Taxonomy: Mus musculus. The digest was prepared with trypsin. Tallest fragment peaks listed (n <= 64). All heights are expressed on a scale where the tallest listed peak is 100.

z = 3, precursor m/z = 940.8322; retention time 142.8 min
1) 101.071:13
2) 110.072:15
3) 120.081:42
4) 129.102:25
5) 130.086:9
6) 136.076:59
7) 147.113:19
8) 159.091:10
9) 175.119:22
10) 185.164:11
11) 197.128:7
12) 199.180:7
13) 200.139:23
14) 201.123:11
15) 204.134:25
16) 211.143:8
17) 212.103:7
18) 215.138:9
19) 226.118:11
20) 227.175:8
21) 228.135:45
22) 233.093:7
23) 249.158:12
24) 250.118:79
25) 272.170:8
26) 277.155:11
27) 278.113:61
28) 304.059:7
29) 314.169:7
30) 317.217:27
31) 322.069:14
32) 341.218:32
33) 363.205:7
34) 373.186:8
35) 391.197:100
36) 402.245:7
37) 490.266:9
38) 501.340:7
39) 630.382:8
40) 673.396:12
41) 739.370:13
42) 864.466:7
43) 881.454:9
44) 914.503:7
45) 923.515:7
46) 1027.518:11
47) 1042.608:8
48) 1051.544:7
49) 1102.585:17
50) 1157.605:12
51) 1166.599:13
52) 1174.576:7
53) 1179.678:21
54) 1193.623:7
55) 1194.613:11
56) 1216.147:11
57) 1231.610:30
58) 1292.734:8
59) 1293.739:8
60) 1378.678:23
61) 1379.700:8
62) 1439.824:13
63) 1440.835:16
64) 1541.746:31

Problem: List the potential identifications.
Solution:
1) NYLVQTEEQYIFIHDALLEAILGK - very high

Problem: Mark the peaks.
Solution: 101.071 = imm Q, 110.072 = imm H, 120.081 = imm F, 129.102 = y1-H2O, 130.086 = y1-NH3, 136.076 = imm Y, 147.113 = y1, 199.180 = LL-CO internal, 200.139 = VQ-CO internal, 204.134 = y2, 227.175 = LL internal, 228.135 = VQ internal, 249.158 = YL-CO internal, 250.118 = a2, 277.155 = YL internal, 278.113 = b2, 314.169 = LEA internal, 317.217 = y3, 341.218 = LVQ internal, 363.205 = a3, 373.186 = b3-H2O, 391.197 = b3, 490.266 = b4, 501.340 = y5, 630.382 = y6, 1042.608 = y10, 1157.605 = y20-NH3²⁺, 1179.678 = y11, 1439.824 = y13, 1440.835 = y13 iso1

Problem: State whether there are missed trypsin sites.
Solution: Count: 0.

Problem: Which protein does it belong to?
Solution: Receptor-type tyrosine-protein phosphatase gamma (Ptprg, Q05909), residues 1097 to 1120.

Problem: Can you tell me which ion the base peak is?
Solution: m/z 391.197 is labelled b3, which refers to the first 3 residues (NYL), charge 1+.